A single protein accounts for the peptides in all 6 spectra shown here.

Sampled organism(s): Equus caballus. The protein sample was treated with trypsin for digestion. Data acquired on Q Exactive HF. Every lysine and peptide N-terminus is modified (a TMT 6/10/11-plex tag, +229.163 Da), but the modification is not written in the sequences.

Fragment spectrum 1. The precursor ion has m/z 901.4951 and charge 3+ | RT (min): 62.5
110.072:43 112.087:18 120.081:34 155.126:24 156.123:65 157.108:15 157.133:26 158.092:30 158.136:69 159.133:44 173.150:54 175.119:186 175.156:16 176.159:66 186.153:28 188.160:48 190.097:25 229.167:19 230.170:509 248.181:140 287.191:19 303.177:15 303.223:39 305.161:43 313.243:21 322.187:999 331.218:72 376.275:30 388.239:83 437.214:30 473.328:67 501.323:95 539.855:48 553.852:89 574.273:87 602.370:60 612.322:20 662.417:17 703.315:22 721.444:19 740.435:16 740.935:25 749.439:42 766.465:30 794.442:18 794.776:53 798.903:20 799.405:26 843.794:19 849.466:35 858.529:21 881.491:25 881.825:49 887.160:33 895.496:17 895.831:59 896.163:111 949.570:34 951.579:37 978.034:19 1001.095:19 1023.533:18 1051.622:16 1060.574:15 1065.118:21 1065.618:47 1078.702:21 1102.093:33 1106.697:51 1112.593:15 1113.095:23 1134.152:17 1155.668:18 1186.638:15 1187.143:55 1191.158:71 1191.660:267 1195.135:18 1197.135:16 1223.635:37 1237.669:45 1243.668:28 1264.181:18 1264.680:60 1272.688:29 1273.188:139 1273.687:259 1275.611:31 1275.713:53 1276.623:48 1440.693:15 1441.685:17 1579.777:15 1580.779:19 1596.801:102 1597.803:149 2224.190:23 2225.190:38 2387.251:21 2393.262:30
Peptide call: TGITFKPFEYKEHDFR
Reliability: 99%
Assignments: y1 175.119, y2 322.187, y3 437.214, y4 574.273, y5 703.315, y6 1060.574, y7 1223.635, y7++ 612.322, y10 1596.801, y10++ 798.903, y15++ 1186.638, b1 331.218, b2 388.239, b3 501.323, b4 602.370, b5 749.439, b6 1106.697, b6++ 553.852, b9++ 740.435, b12++ 1065.118, b14++ 1191.158, y1-H2O 157.108, y1-NH3 158.092, y2-NH3 305.161, y10-NH3 1579.777, a1 303.223, a3 473.328, a5 721.444, a6 1078.702, parent-H2O+++ 895.496, parent-NH3+++ 895.831, PFEYKE internal 1023.533, Imm-H 110.072, Imm-R-NH3 112.087, Imm-F 120.081, intact tag 230.170, b9++ isotope 740.935, y10++ isotope 799.405, parent-NH3+++ isotope 896.163, b12++ isotope 1065.618, y10-NH3 isotope 1580.779, y10 isotope 1597.803

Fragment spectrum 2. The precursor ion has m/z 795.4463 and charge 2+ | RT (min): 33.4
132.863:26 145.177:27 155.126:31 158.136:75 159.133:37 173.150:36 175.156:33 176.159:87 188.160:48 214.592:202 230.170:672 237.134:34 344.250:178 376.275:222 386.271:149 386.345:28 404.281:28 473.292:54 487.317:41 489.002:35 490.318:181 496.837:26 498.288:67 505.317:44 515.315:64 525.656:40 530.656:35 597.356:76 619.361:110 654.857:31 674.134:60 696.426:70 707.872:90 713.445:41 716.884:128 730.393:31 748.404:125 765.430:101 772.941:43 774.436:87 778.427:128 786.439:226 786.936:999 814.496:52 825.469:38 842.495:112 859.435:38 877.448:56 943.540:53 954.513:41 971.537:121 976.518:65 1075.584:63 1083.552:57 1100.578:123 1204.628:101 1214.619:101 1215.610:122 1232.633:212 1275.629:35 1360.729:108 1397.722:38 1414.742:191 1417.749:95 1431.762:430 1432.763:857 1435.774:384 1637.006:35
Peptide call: REVVEEENK
Reliability: 99%
Assignments: y1 376.275, y2 490.318, y3 619.361, y4 748.404, y5 877.448, y6 976.518, y7 1075.584, y8 1204.628, b1 386.271, b2 515.315, b4 713.445, b5 842.495, b6 971.537, b7 1100.578, b8 1214.619, y2-NH3 473.292, y4-H2O 730.393, y5-H2O 859.435, b2-NH3 498.288, b3-NH3 597.356, b4-NH3 696.426, b5-NH3 825.469, b6-NH3 954.513, b7-NH3 1083.552, a2 487.317, a5 814.496, a6 943.540, parent-H2O++ 786.439, parent-NH3++ 786.936, intact tag 230.170, b8 isotope 1215.610

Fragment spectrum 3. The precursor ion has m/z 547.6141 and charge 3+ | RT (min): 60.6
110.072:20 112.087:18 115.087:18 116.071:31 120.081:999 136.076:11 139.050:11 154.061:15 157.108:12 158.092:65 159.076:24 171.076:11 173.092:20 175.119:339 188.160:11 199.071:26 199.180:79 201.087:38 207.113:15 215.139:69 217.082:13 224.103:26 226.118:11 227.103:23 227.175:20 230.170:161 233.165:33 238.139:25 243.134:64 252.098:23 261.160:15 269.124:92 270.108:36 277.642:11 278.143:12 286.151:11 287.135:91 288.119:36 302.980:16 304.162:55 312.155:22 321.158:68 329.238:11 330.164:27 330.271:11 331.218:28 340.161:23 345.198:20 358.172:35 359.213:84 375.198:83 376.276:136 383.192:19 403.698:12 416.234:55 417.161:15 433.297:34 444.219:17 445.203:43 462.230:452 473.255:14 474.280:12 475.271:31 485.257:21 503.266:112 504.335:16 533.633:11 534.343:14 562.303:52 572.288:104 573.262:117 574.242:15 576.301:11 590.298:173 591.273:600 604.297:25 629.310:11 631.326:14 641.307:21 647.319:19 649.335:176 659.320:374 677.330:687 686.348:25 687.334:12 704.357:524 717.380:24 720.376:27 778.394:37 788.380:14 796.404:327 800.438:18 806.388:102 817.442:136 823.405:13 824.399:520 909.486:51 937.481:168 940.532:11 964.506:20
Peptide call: EGSSSFLIESAER
Reliability: 99%
Assignments: y1 175.119, y2 304.162, y3 375.198, y4 462.230, y5 591.273, y6 704.357, y7 817.442, y8 964.506, b1 359.213, b2 416.234, b3 503.266, b4 590.298, b5 677.330, b6 824.399, b7 937.481, y1-H2O 157.108, y1-NH3 158.092, y2-H2O 286.151, y2-NH3 287.135, y3-NH3 358.172, y4-H2O 444.219, y4-NH3 445.203, y5-H2O 573.262, y5-NH3 574.242, y6-H2O 686.348, y6-NH3 687.334, y11-H2O++ 604.297, b3-H2O 485.257, b4-H2O 572.288, b5-H2O 659.320, b6-H2O 806.388, a1 331.218, a3 475.271, a4 562.303, a5 649.335, a6 796.404, a7 909.486, SA internal 159.076, AE-CO internal 173.092, ES-H2O internal 199.071, LI-CO internal 199.180, AE internal 201.087, IE-CO internal 215.139, ES internal 217.082, LI internal 227.175, FL-CO internal 233.165, IE internal 243.134, FL internal 261.160, ESA-H2O internal 270.108, ESA internal 288.119, IES-H2O internal 312.155, IES internal 330.164, ESAE internal 417.161, Imm-R-NH3 112.087, Imm-F 120.081, intact tag 230.170

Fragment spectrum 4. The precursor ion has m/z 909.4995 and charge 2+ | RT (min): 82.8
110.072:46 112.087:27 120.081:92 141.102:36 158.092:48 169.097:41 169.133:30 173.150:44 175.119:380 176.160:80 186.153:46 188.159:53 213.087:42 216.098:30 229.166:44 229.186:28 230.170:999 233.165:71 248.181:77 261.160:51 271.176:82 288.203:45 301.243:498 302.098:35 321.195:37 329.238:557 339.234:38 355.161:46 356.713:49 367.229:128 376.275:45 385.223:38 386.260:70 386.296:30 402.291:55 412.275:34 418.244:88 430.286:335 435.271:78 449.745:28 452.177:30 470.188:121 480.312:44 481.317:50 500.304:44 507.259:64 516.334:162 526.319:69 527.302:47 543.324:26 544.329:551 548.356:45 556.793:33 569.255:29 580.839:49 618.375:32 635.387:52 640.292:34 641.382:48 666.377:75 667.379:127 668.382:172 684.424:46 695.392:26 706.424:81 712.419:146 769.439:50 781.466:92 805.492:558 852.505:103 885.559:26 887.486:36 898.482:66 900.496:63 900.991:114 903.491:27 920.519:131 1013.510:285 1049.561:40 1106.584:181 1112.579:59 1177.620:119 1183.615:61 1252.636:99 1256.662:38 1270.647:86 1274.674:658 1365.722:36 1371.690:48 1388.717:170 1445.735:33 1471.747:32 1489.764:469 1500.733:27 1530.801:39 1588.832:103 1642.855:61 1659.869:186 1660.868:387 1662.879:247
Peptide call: VTNPAGEDVASIFLR
Reliability: 99%
Assignments: y1 175.119, y2 288.203, y3 435.271, y4 548.356, y5 635.387, y6 706.424, y7 805.492, y8 920.519, y9 1049.561, y10 1106.584, y11 1177.620, y12 1274.674, y13 1388.717, y14 1489.764, b1 329.238, b2 430.286, b3 544.329, b4 641.382, b5 712.419, b6 769.439, b7 898.482, b8 1013.510, b9 1112.579, b10 1183.615, b11 1270.647, b13 1530.801, y1-NH3 158.092, y2-NH3 271.176, y3-NH3 418.244, y8-NH3 903.491, y12-H2O 1256.662, y13-NH3 1371.690, y14-H2O 1471.747, b2-H2O 412.275, b3-H2O 526.319, b3-NH3 527.302, b5-NH3 695.392, b11-H2O 1252.636, b12-H2O 1365.722, a1 301.243, a2 402.291, a3 516.334, a5 684.424, parent-H2O++ 900.496, parent-NH3++ 900.991, PA-CO internal 141.102, PA internal 169.097, TN internal 216.098, IF-CO internal 233.165, IF internal 261.160, GED internal 302.098, PAGE internal 355.161, PAGED internal 470.188, PAGEDV internal 569.255, Imm-R-NH3 112.087, Imm-F 120.081, intact tag 230.170

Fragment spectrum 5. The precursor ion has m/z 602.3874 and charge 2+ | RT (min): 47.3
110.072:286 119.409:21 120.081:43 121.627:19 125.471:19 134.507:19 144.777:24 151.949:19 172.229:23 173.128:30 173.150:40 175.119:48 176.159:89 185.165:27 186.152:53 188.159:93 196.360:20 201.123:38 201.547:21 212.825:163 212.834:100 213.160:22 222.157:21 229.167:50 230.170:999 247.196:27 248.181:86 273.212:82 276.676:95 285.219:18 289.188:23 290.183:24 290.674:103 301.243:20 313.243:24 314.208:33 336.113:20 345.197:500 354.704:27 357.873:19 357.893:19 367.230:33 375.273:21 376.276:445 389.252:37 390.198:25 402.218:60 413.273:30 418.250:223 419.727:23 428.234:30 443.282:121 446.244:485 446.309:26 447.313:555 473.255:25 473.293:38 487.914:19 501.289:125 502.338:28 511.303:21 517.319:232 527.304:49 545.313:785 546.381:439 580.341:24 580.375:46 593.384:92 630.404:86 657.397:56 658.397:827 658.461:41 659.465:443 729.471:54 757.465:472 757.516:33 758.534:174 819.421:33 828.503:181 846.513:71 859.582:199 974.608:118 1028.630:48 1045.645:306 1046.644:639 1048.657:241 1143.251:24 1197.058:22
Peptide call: DTVIVAK
Reliability: 99%
Assignments: y1 376.276, y2 447.313, y3 546.381, y4 659.465, y5 758.534, y6 859.582, b1 345.197, b2 446.244, b3 545.313, b4 658.397, b5 757.465, b6 828.503, b2-H2O 428.234, b3-H2O 527.304, a2 418.250, a3 517.319, a4 630.404, a5 729.471, parent-H2O++ 593.384, TV-CO internal 173.128, VI-CO internal 185.165, TV internal 201.123, VI internal 213.160, TVI internal 314.208, TVIV internal 413.273, intact tag 230.170

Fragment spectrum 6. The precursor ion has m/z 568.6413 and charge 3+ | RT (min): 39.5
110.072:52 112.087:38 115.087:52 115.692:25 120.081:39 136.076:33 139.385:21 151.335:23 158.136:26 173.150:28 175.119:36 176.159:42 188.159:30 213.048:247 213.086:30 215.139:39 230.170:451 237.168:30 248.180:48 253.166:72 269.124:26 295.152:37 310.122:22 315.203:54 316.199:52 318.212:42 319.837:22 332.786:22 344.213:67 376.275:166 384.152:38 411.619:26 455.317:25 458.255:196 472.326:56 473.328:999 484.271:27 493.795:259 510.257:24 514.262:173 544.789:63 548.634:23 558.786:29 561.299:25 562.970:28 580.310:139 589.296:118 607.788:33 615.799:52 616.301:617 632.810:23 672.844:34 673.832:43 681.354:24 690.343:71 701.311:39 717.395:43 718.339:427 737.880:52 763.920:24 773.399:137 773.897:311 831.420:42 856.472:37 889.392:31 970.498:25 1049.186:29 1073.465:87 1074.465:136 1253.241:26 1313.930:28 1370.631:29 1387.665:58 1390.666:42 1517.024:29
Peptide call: NNMEIREDPK
Reliability: 99%
Assignments: y1 376.275, y2 473.328, y2++ 237.168, y4 717.395, y6++ 493.795, b1 344.213, b2 458.255, b3 589.296, b4 718.339, b5 831.420, b7++ 558.786, b8++ 616.301, y2-H2O 455.317, y5-NH3 856.472, b4-NH3 701.311, b6-NH3 970.498, b8-NH3++ 607.788, a3 561.299, a4 690.343, parent-NH3+++ 562.970, DP internal 213.086, IRED internal 514.262, Imm-R-NH3 112.087, intact tag 230.170

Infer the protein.
Myosin-binding protein C, fast-type (MYBPC2, A0A3Q2KR66).

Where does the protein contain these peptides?
DTVIVAK (137-143), REVVEEENK (260-268), EGSSSFLIESAER (667-679), VTNPAGEDVASIFLR (689-703), TGITFKPFEYKEHDFR (1099-1114), NNMEIREDPK (1153-1162).

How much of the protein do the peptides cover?
70 out of 1210 residues (6%).